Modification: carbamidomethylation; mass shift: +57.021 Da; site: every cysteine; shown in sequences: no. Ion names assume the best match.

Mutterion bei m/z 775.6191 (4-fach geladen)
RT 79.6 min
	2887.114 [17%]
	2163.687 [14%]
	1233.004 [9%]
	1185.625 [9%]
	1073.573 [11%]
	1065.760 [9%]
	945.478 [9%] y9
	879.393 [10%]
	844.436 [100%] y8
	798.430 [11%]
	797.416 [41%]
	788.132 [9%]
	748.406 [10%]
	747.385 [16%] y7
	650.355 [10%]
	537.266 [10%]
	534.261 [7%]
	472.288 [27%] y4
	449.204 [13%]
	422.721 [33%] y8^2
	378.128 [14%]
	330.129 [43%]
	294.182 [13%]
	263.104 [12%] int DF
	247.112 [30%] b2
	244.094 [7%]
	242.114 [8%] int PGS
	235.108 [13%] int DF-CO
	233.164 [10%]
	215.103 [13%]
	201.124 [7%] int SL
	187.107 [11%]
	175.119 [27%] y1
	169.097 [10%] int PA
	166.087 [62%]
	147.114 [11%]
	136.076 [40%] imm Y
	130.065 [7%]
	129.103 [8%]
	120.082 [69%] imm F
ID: VM[Oxidation]WCFYEHPAIDFTDIITPGSMPSLR - 60%
Measured neutral mass: 3098.447 Da
Probably mixed in: VDDFYIFIDQFK [z=2] - y1 = 147.114 | b2 = 215.103 | y2 = 294.182 | b3 = 330.129 | y4 = 537.266 | y5 = 650.355 | y6 = 797.416 | y8 = 1073.573

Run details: Experimental condition: material: cell pellet. Enzyme: trypsin. The data come from Q Exactive.